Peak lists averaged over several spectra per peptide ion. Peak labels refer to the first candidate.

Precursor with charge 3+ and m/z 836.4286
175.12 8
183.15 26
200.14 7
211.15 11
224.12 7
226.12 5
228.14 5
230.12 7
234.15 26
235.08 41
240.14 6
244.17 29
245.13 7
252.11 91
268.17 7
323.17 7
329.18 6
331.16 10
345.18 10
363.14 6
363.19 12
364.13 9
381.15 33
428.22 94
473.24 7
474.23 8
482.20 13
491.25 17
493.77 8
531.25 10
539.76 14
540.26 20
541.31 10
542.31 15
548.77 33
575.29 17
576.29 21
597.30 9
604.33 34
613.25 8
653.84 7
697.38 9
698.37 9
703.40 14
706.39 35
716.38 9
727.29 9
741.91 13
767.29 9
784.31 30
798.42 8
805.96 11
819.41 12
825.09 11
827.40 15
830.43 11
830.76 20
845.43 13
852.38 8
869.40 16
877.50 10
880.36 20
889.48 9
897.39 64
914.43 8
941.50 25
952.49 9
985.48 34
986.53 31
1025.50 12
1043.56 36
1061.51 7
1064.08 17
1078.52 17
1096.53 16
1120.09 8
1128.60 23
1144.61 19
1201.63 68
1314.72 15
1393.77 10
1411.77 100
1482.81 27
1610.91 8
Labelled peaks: 234.15 y2+; 363.19 y3+; 491.25 y4+; 604.33 y5+; 703.40 y6+; 986.53 y8+; 493.77 y8++; 1043.56 y9+; 1144.61 y10+; 1201.63 y11+; 1314.72 y12+; 1411.77 y13+; 706.39 y13++; 1482.81 y14+; 741.91 y14++; 1610.91 y15+; 805.96 y15++; 1064.08 y20++; 1128.60 y21++; 798.42 y22+++; 252.11 b2+; 381.15 b3+; 482.20 b4+; 613.25 b5+; 727.29 b6+; 784.31 b7+; 897.39 b8+; 1025.50 b9+; 1096.53 b10+; 548.77 b10++; 653.84 b12++; 952.49 b18++; 345.18 y3-H2O+; 473.24 y4-H2O+; 474.23 y4-NH3+; 1393.77 y13-H2O+; 697.38 y13-H2O++; 1120.09 y21-NH3++; 235.08 b2-NH3+; 363.14 b3-H2O+; 364.13 b3-NH3+; 767.29 b7-NH3+; 880.36 b8-NH3+; 1078.52 b10-H2O+; 539.76 b10-H2O++; 540.26 b10-NH3++; 224.12 a2+; 869.40 a8+; 830.43 precursor-H2O+++; 830.76 precursor-NH3+++; 183.15 int PI-CO; 200.14 int KA; 211.15 int PI; 268.17 int PIG; 329.18 int IGTG
Shortlist:
1) NHETMNGIKAPIGTGPWVLQESK (prob. 99%)
PTMs: none
Matched intensity: 73%
Cleavages seen: 20 of 22
Stretches of unproven order: P16-W17, S22-K23

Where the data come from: Organism: Escherichia coli. Tandem mass spectra were obtained by HCD.